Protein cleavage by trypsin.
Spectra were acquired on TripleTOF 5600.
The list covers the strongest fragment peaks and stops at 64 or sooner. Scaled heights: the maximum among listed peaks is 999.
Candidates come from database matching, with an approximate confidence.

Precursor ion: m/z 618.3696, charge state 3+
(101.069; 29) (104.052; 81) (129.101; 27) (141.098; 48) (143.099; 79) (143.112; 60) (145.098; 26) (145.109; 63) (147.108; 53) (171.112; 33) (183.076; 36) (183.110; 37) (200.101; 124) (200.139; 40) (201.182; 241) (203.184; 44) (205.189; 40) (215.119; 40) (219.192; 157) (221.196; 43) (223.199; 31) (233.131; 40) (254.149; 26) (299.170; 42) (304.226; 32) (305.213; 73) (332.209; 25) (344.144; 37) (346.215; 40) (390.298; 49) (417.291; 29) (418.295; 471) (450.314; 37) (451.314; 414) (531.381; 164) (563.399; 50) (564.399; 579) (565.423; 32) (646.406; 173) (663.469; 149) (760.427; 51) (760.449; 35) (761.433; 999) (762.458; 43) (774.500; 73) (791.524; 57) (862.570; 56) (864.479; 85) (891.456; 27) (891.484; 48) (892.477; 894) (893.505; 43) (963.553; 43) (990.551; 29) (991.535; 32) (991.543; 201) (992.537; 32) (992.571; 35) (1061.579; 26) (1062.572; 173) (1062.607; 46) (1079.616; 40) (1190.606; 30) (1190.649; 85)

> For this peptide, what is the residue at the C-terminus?
K, that is, lysine.

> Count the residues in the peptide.
It contains 11 residues.

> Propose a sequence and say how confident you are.
(+304.21)-LIDDMVAQVLK(+304.21)
Match confidence: firm
Competing matches: none found

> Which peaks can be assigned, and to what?
b4+ (761.433), b5+ (892.477), y2+ (564.399), b1+ (418.295), y1+ (451.314), b6+ (991.543), b3+ (646.406), b7+ (1062.572), b2+ (531.381), y3+ (663.469), internal AQ (200.101), b8+ (1190.649), a5+ (864.479), immonium M (104.052), y4-NH3+ (774.500), intact tag (305.213), y4+ (791.524), y5+ (862.570), a1+ (390.298), internal VAQ (299.170), internal IDD (344.144), internal VA (171.112)

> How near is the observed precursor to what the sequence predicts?
The error is -4.5 ppm relative to the theoretical m/z of 618.3724.

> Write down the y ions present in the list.
y1, y2, y3, y4 and y5.

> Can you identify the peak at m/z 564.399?
It is y2+ at m/z 564.399: the last 2 residues (LK), charge 1+.